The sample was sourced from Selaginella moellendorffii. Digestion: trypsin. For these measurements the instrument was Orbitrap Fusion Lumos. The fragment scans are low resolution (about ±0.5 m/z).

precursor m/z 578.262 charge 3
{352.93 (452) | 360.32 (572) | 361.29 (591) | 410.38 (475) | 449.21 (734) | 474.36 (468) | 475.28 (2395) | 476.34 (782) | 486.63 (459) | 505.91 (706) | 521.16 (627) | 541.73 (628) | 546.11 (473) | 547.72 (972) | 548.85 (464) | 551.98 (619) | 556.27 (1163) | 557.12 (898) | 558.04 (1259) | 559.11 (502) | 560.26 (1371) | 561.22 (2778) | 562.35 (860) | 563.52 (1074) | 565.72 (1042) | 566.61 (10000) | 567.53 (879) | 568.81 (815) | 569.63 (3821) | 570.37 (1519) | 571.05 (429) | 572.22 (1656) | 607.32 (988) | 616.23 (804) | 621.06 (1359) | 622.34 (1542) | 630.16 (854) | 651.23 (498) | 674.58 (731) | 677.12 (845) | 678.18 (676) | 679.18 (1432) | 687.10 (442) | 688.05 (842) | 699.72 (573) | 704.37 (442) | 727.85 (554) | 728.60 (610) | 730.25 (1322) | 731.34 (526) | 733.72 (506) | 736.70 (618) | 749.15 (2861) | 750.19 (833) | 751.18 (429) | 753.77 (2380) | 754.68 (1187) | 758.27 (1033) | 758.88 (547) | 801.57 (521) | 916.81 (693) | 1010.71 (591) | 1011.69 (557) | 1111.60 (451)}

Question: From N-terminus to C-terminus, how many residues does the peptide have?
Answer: Residue count: 14.

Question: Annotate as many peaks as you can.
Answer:
360.32	y3 +ANR
475.28	y4 +D
622.34	y5 +F
758.27	y12++
570.37	b5
1111.60	b9
556.27	b9++
630.16	b10++ +F
621.06	b10-H2O++
476.34	y4 iso1

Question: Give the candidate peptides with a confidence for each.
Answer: AFVDHYYNTFDANR (prob. 99%)

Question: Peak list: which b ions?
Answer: b5, b9 and b10.

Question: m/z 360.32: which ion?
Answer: The ion at m/z 360.32 is y3, corresponding to the last 3 residues (ANR), charge 1+.

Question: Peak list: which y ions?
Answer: y3, y4, y5 and y12.